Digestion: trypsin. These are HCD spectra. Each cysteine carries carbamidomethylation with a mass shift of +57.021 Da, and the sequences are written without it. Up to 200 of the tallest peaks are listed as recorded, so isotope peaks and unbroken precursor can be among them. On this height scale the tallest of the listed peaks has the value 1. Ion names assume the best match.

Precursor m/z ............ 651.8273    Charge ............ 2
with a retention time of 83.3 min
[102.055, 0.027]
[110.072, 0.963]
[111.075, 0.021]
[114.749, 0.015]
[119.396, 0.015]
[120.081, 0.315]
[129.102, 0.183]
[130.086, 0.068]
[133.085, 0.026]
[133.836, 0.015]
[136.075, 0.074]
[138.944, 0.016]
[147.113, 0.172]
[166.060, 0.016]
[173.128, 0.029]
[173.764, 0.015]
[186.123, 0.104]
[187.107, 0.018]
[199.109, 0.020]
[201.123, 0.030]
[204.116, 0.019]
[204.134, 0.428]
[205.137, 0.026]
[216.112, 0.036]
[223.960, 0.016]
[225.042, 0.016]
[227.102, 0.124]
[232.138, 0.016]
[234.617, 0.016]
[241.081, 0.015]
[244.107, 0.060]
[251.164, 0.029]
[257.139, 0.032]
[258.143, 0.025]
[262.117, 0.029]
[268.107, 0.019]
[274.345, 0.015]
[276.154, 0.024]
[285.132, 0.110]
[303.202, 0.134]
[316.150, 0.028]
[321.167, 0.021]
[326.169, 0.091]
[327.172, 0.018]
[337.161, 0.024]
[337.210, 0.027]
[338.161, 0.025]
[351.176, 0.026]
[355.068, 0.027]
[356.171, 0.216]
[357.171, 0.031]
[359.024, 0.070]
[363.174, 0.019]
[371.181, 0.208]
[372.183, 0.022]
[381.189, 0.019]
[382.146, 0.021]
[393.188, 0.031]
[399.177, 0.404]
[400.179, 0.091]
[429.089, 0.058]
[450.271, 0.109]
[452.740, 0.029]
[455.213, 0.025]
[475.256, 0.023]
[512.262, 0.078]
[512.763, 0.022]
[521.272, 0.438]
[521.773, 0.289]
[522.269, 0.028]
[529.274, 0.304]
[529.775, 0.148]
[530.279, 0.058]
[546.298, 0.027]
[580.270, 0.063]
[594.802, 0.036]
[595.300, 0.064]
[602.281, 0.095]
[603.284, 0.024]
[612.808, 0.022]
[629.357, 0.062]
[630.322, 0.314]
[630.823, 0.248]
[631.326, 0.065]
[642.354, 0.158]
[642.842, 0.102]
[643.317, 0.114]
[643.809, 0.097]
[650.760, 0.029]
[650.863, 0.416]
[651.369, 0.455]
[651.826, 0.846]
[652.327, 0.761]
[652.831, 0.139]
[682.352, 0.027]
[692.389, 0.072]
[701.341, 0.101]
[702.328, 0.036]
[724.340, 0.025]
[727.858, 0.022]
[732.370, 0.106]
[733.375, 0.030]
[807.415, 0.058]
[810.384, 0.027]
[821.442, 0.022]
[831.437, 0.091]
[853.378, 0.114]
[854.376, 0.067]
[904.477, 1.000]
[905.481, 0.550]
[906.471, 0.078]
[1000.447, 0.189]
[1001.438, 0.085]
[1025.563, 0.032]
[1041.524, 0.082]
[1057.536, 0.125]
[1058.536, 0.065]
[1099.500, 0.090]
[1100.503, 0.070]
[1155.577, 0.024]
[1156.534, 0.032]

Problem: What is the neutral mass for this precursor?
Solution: That works out to 1301.640 Da: (m/z − 1.00728) × 2.

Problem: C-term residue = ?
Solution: K = lysine.

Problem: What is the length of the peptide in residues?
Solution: Residue count: 11.

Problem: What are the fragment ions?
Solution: imm(E) = 102.06; imm(H) = 110.07; imm(H) M+1 = 111.08; imm(F) = 120.08; y1-H2O+ = 129.10; y1-NH3+ = 130.09; y1+ = 147.11; y2-H2O+ = 186.12; y2-NH3+ = 187.11; y2+ = 204.13; y2+ M+1 = 205.14; b2-H2O+ = 244.11; FH-CO internal = 257.14; b2+ = 262.12; FH internal = 285.13; y3+ = 303.20; PDL internal = 326.17; PDL internal M+1 = 327.17; a3+ = 371.18; a3+ M+1 = 372.18; b3+ = 399.18; b3+ M+1 = 400.18; y4+ = 450.27; y8++ = 452.74; PDLE internal = 455.21; y9-H2O++ = 512.26; y9-H2O++ M+1 = 512.76; y9++ = 521.27; y9++ M+1 = 521.77; y9++ M+2 = 522.27; y10++ = 594.80; PDLEF internal = 602.28; PDLEF internal M+1 = 603.28; precursor-NH3++ = 643.32; precursor++ = 651.83; precursor++ M+1 = 652.33; precursor++ M+2 = 652.83; y6+ = 692.39; b6+ = 724.34; y7+ = 807.42; b7+ = 853.38; b7+ M+1 = 854.38; y8+ = 904.48; y8+ M+1 = 905.48; b8+ = 1000.45; y9+ = 1041.52; b9+ = 1099.50; b9+ M+1 = 1100.50; b10+ = 1156.53

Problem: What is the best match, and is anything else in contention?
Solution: [Carbamyl]-AFHPDLEFVGK (0.99)

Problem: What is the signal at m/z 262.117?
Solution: The peak at m/z 262.117 belongs to b2+, i.e. the first 2 residues (AF), charge 1+.

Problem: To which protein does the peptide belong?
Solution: Acyl-CoA 6-desaturase (FADS2, O95864), residues 74 to 84.

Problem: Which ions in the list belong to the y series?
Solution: y1, y2, y3, y4, y6, y7, y8, y9 and y10.